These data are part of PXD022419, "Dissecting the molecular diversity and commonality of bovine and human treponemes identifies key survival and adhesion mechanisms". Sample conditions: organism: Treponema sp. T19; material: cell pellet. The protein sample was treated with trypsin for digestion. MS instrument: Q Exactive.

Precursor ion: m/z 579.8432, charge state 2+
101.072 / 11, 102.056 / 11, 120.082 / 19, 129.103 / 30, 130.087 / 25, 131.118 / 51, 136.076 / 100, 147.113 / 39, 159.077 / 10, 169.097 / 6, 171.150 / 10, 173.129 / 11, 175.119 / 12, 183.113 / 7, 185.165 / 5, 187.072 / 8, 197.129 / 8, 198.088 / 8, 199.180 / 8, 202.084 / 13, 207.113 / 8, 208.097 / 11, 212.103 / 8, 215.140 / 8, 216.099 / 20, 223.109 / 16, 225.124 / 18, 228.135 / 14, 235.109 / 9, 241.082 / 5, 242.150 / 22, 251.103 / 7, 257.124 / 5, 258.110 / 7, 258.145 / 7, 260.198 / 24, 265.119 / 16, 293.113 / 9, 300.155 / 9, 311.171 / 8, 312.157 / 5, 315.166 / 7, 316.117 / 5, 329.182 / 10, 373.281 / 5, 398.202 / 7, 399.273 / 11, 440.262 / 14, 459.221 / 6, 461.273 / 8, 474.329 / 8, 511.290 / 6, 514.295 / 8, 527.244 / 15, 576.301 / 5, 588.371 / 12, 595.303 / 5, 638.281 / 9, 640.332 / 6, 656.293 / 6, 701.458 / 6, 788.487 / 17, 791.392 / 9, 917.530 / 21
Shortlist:
1. IQESLNTLIK (very strong)
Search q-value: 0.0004
Measured neutral mass: 1157.672 Da
Peak identities: [(147.113, "y1"), (129.103, "y1-H2O"), (130.087, "y1-NH3"), (260.198, "y2"), (242.150, "b2"), (917.530, "y8"), (225.124, "b2-NH3"), (788.487, "y7"), (588.371, "y5"), (101.072, "immonium Q"), (102.056, "immonium E"), (329.182, "internal LNT"), (311.171, "internal LNT-H2O"), (474.329, "y4"), (514.295, "y9-H2O++"), (315.166, "internal SLN"), (701.458, "y6"), (373.281, "y3")]